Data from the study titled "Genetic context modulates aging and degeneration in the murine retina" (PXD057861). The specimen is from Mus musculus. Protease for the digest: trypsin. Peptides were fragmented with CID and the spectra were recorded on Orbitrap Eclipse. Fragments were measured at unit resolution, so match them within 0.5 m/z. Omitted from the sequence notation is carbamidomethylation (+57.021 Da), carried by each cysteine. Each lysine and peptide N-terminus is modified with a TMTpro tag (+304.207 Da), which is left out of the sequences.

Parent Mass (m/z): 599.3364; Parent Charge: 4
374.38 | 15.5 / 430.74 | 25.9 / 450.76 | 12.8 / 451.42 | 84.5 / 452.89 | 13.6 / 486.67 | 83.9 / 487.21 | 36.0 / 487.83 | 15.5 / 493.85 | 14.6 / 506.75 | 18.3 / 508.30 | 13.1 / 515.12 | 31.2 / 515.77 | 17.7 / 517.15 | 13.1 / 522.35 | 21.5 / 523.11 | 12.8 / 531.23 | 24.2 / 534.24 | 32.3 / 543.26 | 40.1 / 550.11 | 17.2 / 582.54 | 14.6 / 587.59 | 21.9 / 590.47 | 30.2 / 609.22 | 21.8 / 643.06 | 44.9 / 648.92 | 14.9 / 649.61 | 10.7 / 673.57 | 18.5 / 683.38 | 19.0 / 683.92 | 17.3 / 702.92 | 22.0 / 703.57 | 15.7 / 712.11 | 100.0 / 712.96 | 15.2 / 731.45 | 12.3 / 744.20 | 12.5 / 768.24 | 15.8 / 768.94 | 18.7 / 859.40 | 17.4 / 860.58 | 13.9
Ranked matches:
1) LLAEQLGFDFFEASAK: 0.99
Mods: only the fixed ones
Chemical formula: C100[13C]14H174N20[15N]4O31
Monoisotopic mass: 2393.3128 Da
Precursor mass error: +1.5 ppm
Share of listed intensity explained: 32%
Cleavages seen: 8 of 15
From protein: Ras-related protein Rab-3B (Rab3b, Q9CZT8)
Protein positions: 152-167
Protein's organism: Mus musculus
Peak labels: 451.42 is y1; 522.35 is y2; 609.22 is y3; 683.38 is y9++; 712.11 is y10++; 768.24 is y11++; 531.23 is b2; 731.45 is b4; 859.40 is b5